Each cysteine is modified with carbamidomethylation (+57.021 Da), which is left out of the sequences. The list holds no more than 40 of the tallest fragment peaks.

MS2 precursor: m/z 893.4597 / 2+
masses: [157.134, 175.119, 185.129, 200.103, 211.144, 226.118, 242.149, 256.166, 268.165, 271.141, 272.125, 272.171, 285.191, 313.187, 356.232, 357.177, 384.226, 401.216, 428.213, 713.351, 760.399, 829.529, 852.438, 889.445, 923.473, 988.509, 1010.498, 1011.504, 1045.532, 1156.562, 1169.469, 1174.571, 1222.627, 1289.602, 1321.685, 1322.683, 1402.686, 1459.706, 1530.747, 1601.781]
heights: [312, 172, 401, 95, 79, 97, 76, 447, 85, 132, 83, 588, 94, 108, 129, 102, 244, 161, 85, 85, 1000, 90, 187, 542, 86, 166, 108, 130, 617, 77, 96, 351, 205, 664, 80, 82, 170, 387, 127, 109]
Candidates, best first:
- AIAAGLDEGVEPYVEPR | 0.90
Modified residues: none
Molecular formula: C79H124N20O27
Mass error: +5.8 ppm
Explained intensity: 80%
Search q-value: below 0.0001
Observed mass: 1784.905 Da
Order not fixed by the main ion series: A1-I2, P12-V14
Assignments:
157.134 → a2
175.119 → y1
185.129 → b2
200.103 → AAG internal
242.149 → AGL internal
256.166 → b3
272.171 → y2
313.187 → IAAG internal
356.232 → a5
357.177 → AGLD internal
384.226 → b5
401.216 → y3
760.399 → y6
889.445 → y7
988.509 → y8
1045.532 → y9
1156.562 → y10-H2O
1174.571 → y10
1289.602 → y11
1402.686 → y12
1459.706 → y13
1530.747 → y14
1601.781 → y15

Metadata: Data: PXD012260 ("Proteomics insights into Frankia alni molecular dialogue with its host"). The specimen is from Frankia alni ACN14a. Conditions of this sample: strain: ACN14a. Digested with trypsin. Spectrometer: Q Exactive.